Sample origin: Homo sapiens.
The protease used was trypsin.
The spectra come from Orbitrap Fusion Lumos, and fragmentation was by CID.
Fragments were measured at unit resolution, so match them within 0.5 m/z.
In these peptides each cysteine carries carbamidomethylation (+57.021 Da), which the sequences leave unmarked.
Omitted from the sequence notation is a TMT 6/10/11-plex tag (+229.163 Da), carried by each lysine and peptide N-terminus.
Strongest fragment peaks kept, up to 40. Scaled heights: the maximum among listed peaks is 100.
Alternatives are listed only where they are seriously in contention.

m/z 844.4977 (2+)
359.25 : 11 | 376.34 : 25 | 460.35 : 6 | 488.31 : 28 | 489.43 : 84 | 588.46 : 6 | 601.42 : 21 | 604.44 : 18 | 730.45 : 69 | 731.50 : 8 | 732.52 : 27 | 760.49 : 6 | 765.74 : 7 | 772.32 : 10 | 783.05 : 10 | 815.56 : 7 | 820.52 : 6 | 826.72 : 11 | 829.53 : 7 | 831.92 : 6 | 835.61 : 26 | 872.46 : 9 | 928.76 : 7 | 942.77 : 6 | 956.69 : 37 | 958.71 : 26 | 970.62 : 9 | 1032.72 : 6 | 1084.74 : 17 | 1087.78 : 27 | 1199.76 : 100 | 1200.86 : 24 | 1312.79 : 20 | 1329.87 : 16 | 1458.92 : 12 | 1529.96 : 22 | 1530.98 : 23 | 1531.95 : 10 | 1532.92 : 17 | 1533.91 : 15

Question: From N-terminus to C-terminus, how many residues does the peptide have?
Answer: Number of residues: 10.

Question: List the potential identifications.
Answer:
- EEIELLQDLK - 99%

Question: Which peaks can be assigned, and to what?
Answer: 376.34 -> y1+; 489.43 -> y2+; 604.44 -> y3+; 732.52 -> y4+; 958.71 -> y6+; 1087.78 -> y7+; 1200.86 -> y8+; 1329.87 -> y9+; 359.25 -> b1+; 488.31 -> b2+; 601.42 -> b3+; 730.45 -> b4+; 956.69 -> b6+; 1084.74 -> b7+; 1199.76 -> b8+; 1312.79 -> b9+; 460.35 -> a2+; 815.56 -> a5+; 928.76 -> a6+; 835.61 -> prec-H2O++; 731.50 -> b4+ 13C

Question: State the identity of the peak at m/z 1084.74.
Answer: m/z 1084.74 is labelled b7+, which refers to the first 7 residues (EEIELLQ), charge 1+.

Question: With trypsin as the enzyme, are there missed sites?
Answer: Zero.

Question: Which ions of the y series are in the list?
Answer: y1, y2, y3, y4, y6, y7, y8 and y9.